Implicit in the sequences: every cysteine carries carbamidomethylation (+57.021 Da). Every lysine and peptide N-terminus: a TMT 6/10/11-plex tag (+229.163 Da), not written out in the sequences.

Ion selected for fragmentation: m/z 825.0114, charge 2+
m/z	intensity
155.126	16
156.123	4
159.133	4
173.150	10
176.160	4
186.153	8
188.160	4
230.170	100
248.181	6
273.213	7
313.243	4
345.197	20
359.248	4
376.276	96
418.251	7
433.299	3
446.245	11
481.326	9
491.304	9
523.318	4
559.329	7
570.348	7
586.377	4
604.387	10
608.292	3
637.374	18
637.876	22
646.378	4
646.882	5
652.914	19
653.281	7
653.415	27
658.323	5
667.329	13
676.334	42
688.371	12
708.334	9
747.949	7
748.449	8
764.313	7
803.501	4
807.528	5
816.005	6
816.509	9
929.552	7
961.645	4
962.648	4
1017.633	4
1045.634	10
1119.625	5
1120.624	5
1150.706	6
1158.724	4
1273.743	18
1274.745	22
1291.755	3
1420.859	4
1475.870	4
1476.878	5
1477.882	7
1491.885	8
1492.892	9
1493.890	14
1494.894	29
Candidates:
1. DTLEKIDK: 99%
Modified residues: only the fixed ones; Calculated monoisotopic mass: 1648.0016 Da; Share of listed intensity explained: 60%; Bonds covered: 7 of 7; Source protein: Histone-lysine N-methyltransferase Smyd1 (Smyd1, P97443); Location: 311-318; Residues whose order the peaks leave open: none
Peaks accounted for:
mz,ion
230.170,tag ion
345.197,b1
359.248,y1-NH3
376.276,y1
418.251,a2
446.245,b2
481.326,y4++
491.304,y2
523.318,b5++
559.329,b3
586.377,y3-H2O
604.387,y3
637.374,b7++
637.876,b7++ iso1
652.914,y7++
653.415,y7++ iso1
688.371,b4
816.005,precursor-H2O++
816.509,precursor-H2O++ iso1
961.645,y4
962.648,y4 iso1
1017.633,a5
1045.634,b5
1158.724,b6
1273.743,b7
1274.745,b7 iso1

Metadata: Species sampled: Mus musculus. Experimental condition: strain: C57BL/6 background; material: tibialis anterior muscle; health: mixed: healthy and Duchenne muscular dystrophy models; time: 16 weeks of age; multiplexed genotypes: wild type, mdx, mdx52 (3 mice each); fraction: IEF fraction 51. Enzymatic digestion was performed using trypsin. The peptide ions were fragmented by HCD; the mass spectrometer was Q Exactive.